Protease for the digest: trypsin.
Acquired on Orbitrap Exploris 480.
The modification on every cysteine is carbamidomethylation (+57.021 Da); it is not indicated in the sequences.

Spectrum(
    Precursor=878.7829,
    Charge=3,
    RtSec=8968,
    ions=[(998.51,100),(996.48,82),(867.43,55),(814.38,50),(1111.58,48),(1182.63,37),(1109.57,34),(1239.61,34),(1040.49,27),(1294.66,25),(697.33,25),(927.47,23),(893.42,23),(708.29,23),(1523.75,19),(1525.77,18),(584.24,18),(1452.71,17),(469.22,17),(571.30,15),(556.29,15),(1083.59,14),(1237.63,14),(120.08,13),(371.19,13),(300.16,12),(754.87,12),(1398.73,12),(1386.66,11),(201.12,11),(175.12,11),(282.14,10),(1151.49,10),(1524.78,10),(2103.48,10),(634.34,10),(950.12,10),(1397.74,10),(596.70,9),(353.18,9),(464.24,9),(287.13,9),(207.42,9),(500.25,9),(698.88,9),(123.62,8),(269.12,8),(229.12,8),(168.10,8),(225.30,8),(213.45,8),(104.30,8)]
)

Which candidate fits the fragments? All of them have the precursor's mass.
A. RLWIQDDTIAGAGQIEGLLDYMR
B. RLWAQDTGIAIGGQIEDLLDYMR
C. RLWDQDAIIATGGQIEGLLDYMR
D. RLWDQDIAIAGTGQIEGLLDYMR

D - RLWDQDIAIAGTGQIEGLLDYMR.

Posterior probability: 99%
Peak annotations: y1 = 175.12, y3 = 469.22, y4 = 584.24, y5 = 697.33, y7 = 867.43, y8 = 996.48, y9 = 1109.57, y10 = 1237.63, y11 = 1294.66, y13 = 1452.71, y14 = 1523.75, y22++ = 1239.61, b4 = 571.30, b6 = 814.38, b7 = 927.47, b7++ = 464.24, b8 = 998.51, b9 = 1111.58, b9++ = 556.29, b10 = 1182.63, b13 = 1397.74, b14 = 1525.77, b14-NH3++ = 754.87, a9 = 1083.59, int(DI-CO) = 201.12, int(DI) = 229.12, int(TGQ-H2O) = 269.12, int(TGQ) = 287.13, int(DIA) = 300.16, int(QIE-H2O) = 353.18, int(QIE) = 371.19